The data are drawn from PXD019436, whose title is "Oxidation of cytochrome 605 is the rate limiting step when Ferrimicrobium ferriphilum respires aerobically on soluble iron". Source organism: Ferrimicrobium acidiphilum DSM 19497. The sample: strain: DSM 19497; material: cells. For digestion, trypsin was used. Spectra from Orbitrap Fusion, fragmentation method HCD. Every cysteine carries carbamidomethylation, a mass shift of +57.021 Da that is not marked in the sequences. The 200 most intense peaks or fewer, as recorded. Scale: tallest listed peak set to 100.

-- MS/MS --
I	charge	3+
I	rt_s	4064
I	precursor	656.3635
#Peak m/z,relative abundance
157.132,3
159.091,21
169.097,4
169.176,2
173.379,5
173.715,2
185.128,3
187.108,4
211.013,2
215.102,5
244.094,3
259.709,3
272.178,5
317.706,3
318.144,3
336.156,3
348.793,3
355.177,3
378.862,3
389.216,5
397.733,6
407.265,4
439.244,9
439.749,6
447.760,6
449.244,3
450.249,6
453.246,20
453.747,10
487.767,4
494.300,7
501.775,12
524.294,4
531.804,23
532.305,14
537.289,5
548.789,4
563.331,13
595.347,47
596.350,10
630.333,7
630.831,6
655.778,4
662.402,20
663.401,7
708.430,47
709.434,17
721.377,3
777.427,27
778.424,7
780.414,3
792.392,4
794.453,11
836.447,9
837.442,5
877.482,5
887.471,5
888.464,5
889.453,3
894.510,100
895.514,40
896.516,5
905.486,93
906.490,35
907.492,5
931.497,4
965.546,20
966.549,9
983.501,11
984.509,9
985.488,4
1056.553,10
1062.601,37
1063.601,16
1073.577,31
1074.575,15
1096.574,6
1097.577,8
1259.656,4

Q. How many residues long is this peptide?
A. 17 residues long.

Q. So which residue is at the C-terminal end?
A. Lysine [K].

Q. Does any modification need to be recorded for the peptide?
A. None.

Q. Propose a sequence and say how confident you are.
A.
#1 ALQHLVDQPAWITSFLK | high, 99%

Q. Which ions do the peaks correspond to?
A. 157.132 a2, 159.091 imm W, 169.097 int. PA, 185.128 b2, 187.108 int. VD-28, 215.102 int. VD, 244.094 int. DQ, 318.144 int. TSF-18, 336.156 int. TSF, 355.177 int. PAW, 389.216 b7^2, 407.265 y3, 439.244 y7-17^2, 439.749 y7-17^2+i, 447.760 y7^2, 449.244 int. ITSF, 450.249 b4, 453.246 b8^2, 453.747 b8^2+i, 494.300 y4, 501.775 b9^2, 531.804 y9^2, 532.305 y9^2+i, 537.289 b10^2, 563.331 b5, 595.347 y5, 596.350 y5+i, 630.333 b11^2, 630.831 b11^2+i, 662.402 b6, 663.401 b6+i, 708.430 y6, 709.434 y6+i, 777.427 b7, 778.424 b7+i, 877.482 y7-17, 887.471 b8-18, 888.464 b8-17, 894.510 y7, 895.514 y7+i, 896.516 y7+2i, 905.486 b8, 906.490 b8+i, 907.492 b8+2i, 965.546 y8, 966.549 y8+i, 1056.553 b10-17, 1062.601 y9, 1063.601 y9+i, 1073.577 b10, 1074.575 b10+i, 1259.656 b11

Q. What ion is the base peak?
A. Identity of m/z 894.510: y7 - the last 7 residues (WITSFLK), charge 1+.